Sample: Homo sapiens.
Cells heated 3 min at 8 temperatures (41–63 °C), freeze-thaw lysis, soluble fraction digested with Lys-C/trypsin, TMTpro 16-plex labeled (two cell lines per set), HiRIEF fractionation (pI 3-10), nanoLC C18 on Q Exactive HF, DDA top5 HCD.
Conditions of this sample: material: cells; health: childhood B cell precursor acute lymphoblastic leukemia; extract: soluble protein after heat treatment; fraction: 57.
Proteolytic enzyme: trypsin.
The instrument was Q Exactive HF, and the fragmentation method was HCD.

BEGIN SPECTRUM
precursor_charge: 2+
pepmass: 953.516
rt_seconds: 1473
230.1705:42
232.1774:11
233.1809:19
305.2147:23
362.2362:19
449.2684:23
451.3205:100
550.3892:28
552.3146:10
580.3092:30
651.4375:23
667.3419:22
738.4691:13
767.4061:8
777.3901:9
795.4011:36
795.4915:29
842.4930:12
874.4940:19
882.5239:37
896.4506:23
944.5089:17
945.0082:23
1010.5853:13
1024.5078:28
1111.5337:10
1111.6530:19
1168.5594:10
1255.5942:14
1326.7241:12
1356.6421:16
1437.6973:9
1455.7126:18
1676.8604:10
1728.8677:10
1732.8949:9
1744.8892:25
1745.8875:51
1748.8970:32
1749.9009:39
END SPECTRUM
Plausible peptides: {"[TMTpro]-GSMSQTQSGSTVK[TMTpro]": "almost certain, 99%"}
Modified residues: a TMTpro tag on the N-terminus and a TMTpro tag on K13
Elemental formula: C66[13C]14H138N18[15N]4O28S
Calculated mass: 1905.0123 Da
Cleavages seen: 12 of 12
Protein: Protease 1 (P15636)
Position in protein: 299-311
Measured neutral mass: 1905.017 Da
Marked peaks: intact tag = 305.2147, b1 = 362.2362, b2 = 449.2684, y1 = 451.3205, y2 = 550.3892, a3 = 552.3146, b3 = 580.3092, y3 = 651.4375, b4 = 667.3419, y4 = 738.4691, a5 = 767.4061, b5-18 = 777.3901, b5 = 795.4011, y5 = 795.4915, y6 = 882.5239, b6 = 896.4506, precursor-18^2 = 944.5089, precursor-17^2 = 945.0082, y7 = 1010.5853, b7 = 1024.5078, b8 = 1111.5337, b9 = 1168.5594, b10 = 1255.5942, y10 = 1326.7241, b11 = 1356.6421, b12-18 = 1437.6973, b12 = 1455.7126